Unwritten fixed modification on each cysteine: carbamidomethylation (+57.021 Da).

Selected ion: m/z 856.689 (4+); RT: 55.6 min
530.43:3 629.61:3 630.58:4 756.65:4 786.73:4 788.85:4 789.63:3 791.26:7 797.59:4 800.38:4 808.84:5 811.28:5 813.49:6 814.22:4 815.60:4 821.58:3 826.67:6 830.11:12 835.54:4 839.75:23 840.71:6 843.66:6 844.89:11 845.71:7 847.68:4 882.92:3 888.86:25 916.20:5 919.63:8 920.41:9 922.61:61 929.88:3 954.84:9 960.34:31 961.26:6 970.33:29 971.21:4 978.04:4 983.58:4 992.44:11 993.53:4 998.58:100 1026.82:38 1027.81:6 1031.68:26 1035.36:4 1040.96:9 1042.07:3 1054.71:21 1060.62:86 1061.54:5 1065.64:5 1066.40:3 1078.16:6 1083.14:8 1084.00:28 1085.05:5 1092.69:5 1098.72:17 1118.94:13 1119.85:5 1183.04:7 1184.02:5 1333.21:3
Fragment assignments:
y9	960.34
y15^2+	839.75
y16^2+	919.63
y18^2+	1026.82
y19^2+	1083.14
y20^2+	1118.94
y27^3+	998.58
b10	1060.62
b17^2+	922.61
y24^3+ or b24^3+	888.86
y17^2+ or b18-H2O^2+	970.33
y9 isotope	961.26
b10 isotope	1061.54
Assignment: MNSVDLTADLQALLTCPNVRHNLSAAQLTEK
Confidence: confident
Other contenders: nothing close
Formula: C144H243N43O49S2
Intensity explained: 56%
Cleavages seen: 9 of 30
Measured neutral mass: 3422.727 Da
Stretches of unproven order: M1-V4, D5-L10, L14-T15, N18-N22, L23-K31

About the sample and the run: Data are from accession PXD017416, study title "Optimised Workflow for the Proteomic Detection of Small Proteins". The origin of the sample is Bacillus subtilis subsp. subtilis str. 168. Experimental condition: strain: 168 trp+; material: cells (intracellular proteins); extract: Lys-C digest; method: LTQ Orbitrap Elite, CID. Fragmentation was carried out by CID. The fragment scans are low resolution (about ±0.5 m/z).